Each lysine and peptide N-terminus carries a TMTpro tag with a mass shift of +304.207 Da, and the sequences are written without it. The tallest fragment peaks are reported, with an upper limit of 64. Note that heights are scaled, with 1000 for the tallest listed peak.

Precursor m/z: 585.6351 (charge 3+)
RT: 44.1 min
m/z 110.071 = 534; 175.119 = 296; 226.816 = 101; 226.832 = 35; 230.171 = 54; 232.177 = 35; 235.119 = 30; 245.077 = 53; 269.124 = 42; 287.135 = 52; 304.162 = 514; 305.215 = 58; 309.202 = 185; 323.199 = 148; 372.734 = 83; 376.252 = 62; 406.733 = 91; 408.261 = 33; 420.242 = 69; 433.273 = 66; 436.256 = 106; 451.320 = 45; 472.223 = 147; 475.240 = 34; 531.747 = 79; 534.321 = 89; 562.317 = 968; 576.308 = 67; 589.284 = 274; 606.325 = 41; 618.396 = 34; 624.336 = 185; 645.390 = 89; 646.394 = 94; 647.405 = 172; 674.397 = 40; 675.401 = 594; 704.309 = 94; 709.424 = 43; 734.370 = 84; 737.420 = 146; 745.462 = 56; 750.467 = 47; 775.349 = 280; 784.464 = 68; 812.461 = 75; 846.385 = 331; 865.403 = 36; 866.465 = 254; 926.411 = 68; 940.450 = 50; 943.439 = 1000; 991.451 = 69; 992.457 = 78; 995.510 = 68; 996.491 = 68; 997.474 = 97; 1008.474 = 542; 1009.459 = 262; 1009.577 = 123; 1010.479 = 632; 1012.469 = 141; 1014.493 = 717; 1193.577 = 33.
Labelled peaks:
  110.071 imm H
  175.119 y1
  235.119 internal HP
  305.215 cleaved tag
  376.252 b1
  406.733 b5^2
  433.273 b2
  472.223 y8^2
  475.240 y3
  531.747 y9-H2O^2
  534.321 a3
  562.317 b3
  589.284 y4
  647.405 a4
  675.401 b4
  704.309 y5
  775.349 y6
  784.464 a5
  812.461 b5
  846.385 y7
  926.411 y8-NH3
  943.439 y8
  1193.577 y10
Putative peptide: AGEIHPAADNNWR (high, 99%)
Mods: only the fixed ones
Formula: C70[13C]7H116N22[15N]2O23
Calculated monoisotopic mass: 1753.8821 Da
Matched intensity: 49%
Probably co-isolated: MSTIEER, 2+, precursor 585.31. Ions: y2 304.162, b3 624.336, y6 734.370, b4 737.420, b5 866.465, b6 995.510

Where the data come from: Digestion: trypsin. MS instrument: Orbitrap Fusion Lumos.